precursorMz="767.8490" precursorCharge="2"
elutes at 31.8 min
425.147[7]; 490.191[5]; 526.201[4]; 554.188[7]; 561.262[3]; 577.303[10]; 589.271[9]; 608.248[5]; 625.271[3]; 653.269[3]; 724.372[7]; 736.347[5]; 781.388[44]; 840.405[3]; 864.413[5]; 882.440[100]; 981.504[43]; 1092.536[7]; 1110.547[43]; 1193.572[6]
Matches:
1. GGYM[+15.9949]EVTGFTSDVR	90%
Elemental formula: C65H99N17O24S
Theoretical neutral mass: 1533.6770 Da
Precursor error: +4.2 ppm
Cleavages seen: 6 of 13
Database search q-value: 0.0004
Identified fragments: 882.440 is y8, 781.388 is y7, 981.504 is y9, 1110.547 is y10, 577.303 is y5, 724.372 is y6, 425.147 is b4, 1092.536 is y10-18, 554.188 is b5, 864.413 is y8-18, 526.201 is a5, 625.271 is a6, 653.269 is b6

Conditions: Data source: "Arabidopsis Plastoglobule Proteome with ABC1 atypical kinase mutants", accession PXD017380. The sample analysed here came from Arabidopsis thaliana. Conditions of this sample: strain: Col-0; time: 2.5 weeks growth; medium: soil, 16 hour photoperiod. Proteolysis: trypsin. The mass spectrometer used for acquisition was Q Exactive.